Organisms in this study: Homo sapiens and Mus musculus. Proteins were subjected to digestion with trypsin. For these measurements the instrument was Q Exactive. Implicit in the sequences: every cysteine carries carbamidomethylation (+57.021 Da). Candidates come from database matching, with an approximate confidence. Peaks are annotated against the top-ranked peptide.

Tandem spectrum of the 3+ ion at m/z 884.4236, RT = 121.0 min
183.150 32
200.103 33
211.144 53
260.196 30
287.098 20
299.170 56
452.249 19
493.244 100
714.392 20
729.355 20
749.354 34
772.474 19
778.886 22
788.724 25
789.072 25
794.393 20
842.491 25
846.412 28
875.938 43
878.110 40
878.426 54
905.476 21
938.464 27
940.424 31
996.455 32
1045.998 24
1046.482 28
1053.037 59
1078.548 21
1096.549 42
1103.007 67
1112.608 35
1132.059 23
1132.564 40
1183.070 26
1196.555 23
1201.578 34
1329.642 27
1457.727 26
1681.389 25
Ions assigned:
493.244 y8-NH3++
1103.007 b21++
1053.037 y18++
878.426 prec-NH3+++
875.938 y15++
1096.549 y19++
1132.564 y20++ isotope
878.110 prec-H2O+++
996.455 b19++
260.196 y2
1045.998 b20++
1132.059 y20++
287.098 b3
772.474 y6
Ranking:
#1 NGDTASPKEYTAGREADDIVNWLK with an M+1 precursor | 0.20
#2 N(+0.98)GDTASPKEYTAGREADDIVNWLK | 0.15
Observed mass: 2650.249 Da (M+1 peak)